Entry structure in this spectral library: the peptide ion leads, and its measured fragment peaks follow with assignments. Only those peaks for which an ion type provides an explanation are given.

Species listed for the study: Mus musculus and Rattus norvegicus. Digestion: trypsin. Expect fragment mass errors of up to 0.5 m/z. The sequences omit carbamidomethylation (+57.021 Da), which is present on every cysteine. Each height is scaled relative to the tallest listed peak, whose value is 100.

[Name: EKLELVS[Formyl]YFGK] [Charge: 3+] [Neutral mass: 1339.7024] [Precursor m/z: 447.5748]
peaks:
306.15,13[y5-H2O²⁺] 351.19,9[y3] 356.72,4[b6²⁺] 364.65,26[y6²⁺] 421.37,7[y7²⁺] 482.32,14[b4-H2O] 514.22,11[y4] 595.34,60[b5-H2O] 613.45,12[b5] 629.29,100[y5]
694.46,7[b6-H2O] 728.36,13[y6]
Assignment confidence: good